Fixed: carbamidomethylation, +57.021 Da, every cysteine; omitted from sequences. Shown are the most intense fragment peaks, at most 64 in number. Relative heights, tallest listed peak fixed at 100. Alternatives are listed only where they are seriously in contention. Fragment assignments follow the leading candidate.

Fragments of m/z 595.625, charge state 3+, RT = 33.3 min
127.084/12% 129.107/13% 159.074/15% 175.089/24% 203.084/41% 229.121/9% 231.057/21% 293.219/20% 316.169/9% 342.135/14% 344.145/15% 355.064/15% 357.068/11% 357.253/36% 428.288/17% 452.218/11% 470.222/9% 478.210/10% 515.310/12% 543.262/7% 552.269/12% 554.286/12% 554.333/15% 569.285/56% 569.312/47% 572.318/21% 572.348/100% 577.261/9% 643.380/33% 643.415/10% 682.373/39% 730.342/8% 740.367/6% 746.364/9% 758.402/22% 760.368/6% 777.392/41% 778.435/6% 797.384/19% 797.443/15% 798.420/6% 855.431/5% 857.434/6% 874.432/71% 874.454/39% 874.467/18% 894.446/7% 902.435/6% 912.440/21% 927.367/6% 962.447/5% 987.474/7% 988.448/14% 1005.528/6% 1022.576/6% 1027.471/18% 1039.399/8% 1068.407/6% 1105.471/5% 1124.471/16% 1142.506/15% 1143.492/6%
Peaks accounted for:
m/z 357.253: y3+
m/z 428.288: y4+
m/z 515.310: y5+
m/z 572.348: y6+
m/z 643.380: y7+
m/z 758.402: y8+
m/z 988.448: y10+
m/z 470.222: b4+
m/z 569.285: b5+
m/z 682.373: b6+
m/z 912.440: b8+
m/z 1027.471: b9+
m/z 1142.506: b10+
m/z 554.333: y6-H2O+
m/z 855.431: y9-H2O+
m/z 452.218: b4-H2O+
m/z 552.269: b5-NH3+
m/z 1124.471: b10-H2O+
m/z 229.121: internal-LD
m/z 344.145: internal-EDV
m/z 554.286: internal-PEDVL
Potential peptides:
#1 KPEDVLDDDDAGSAPLK - firm
PTMs: none
Formula: C75H121N19O31
Theoretical neutral mass: 1783.8476 Da
Matched intensity: 44%
Backbone bonds with an ion: 11 of 16
Neutral mass: 1783.853 Da

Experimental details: The study covers Pan troglodytes and Pongo pygmaeus. The study asks why a chimpanzee sperm cryopreservation protocol works poorly for Bornean orangutans, comparing the ejaculates of the two species with lipidomics and proteomics. This proteomic dataset profiles sperm cells and seminal plasma from each species. Each sample was separated by SDS-PAGE and cut into four gel slices, which were analysed separately. Experimental condition: material: sperm cells. Peptides were generated by digestion with trypsin. Spectra from Orbitrap Fusion.